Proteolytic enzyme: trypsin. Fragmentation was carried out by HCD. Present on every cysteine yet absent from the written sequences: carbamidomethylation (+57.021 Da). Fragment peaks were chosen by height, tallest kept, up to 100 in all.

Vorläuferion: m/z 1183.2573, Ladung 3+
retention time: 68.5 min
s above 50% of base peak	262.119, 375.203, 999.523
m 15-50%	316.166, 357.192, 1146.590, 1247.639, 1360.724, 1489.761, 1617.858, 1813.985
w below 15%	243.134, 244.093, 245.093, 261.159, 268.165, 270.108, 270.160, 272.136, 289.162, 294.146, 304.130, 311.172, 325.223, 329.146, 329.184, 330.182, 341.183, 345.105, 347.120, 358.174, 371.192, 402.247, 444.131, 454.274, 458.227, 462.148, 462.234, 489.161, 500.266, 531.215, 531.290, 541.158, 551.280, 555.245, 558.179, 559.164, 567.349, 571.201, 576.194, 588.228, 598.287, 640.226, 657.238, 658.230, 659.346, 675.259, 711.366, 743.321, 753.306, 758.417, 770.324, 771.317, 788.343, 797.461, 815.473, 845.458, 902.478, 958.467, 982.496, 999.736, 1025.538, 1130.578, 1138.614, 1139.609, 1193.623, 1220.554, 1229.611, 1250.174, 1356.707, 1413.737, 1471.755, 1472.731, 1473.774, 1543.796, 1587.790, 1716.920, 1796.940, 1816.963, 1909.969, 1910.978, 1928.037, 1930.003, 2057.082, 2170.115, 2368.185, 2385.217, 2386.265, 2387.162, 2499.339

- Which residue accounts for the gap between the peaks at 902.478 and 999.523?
  The two peaks differ by 97.045; this matches proline (P), residue mass 97.053.

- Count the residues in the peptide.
  32 residues in total.

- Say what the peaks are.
  internal Q(+0.98)I 243.134 | internal EN 244.093 | b2-NH3 245.093 | internal FL 261.159 | b2 262.119 | y2-NH3 272.136 | y2 289.162 | internal NPV 311.172 | internal PVK 325.223 | internal DNV 329.146 | y5^2 330.182 | internal PGSV 341.183 | internal DDN 345.105 | internal SGSD 347.120 | b3-H2O 357.192 | b3-NH3 358.174 | y6-NH3^2 371.192 | b3 375.203 | y3 402.247 | b4 462.234 | y9^2 500.266 | y4 531.290 | internal PVKEL 567.349 | internal PGSVQE 598.287 | y5 659.346 | y6 758.417 | y7 845.458 | y8 902.478 | y9-NH3 982.496 | y9 999.523 | y10 1146.590 | y21^2 1193.623 | y11-H2O 1229.611 | y11 1247.639 | y22^2 1250.174 | y24^2 1356.707 | y12 1360.724 | y26^2 1471.755 | y13-NH3 1472.731 | y13 1489.761 | y28^2 1543.796 | y14 1617.858 | y15 1716.920 | y16-NH3 1796.940 | y16 1813.985 | y17-NH3 1910.978 | y17 1928.037 | y18 2057.082 | y19 2170.115 | y21-H2O 2368.185 | y21 2386.265 | y22 2499.339

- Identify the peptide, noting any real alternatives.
  NFLSGSDDNVISQ(+0.98)IENPVKELTFPGSVQEINR [high, 90%]

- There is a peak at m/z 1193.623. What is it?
  The m/z 1193.623 peak is y21^2, meaning the last 21 residues (SQIENPVKELTFPGSVQEINR), charge 2+.

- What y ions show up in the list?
  y2, y3, y4, y5, y6, y7, y8, y9, y10, y11, y12, y13, y14, y15, y16, y17, y18, y19, y21, y22, y24, y26 and y28.

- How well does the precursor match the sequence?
  The error is +0.6 ppm, given a calculated m/z of 1183.2566.

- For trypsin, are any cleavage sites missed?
  1 in total, after K19.